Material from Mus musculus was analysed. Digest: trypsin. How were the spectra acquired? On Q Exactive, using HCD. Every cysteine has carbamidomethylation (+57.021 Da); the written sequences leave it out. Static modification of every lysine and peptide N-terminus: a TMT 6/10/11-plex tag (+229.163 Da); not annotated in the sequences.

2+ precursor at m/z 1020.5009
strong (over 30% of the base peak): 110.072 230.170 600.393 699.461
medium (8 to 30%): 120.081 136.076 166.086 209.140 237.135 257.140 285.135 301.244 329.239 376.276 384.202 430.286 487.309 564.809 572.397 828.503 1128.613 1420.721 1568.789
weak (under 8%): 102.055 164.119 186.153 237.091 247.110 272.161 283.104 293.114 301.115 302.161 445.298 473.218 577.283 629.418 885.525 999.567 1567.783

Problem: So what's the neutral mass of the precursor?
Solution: That works out to 2038.987 Da: (m/z − 1.00728) × 2.

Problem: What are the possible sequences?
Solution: VTGLVEGNEYEFHVM[Oxidation]A (99%)

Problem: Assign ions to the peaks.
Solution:
102.055,immonium E
110.072,immonium H
120.081,immonium F
136.076,immonium Y
209.140,int HV-28
230.170,intact tag
237.091,y(2)
237.135,int HV
247.110,int VM[Oxidation]
257.140,int FH-28
272.161,y(3)-64
283.104,int EGN-18
285.135,int FH
293.114,int EY
301.115,int EGN
301.244,a(1)
329.239,b(1)
384.202,int FHV
430.286,b(2)
473.218,y(4)
487.309,b(3)
572.397,a(4)
600.393,b(4)
699.461,b(5)
828.503,b(6)
885.525,b(7)
999.567,b(8)
1128.613,b(9)
1420.721,b(11)
1567.783,b(12)
1568.789,b(12) iso1

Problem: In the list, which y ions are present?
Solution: y2 and y4.

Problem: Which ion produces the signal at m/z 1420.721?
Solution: That peak, m/z 1420.721, is b(11): the first 11 residues (VTGLVEGNEYE), charge 1+.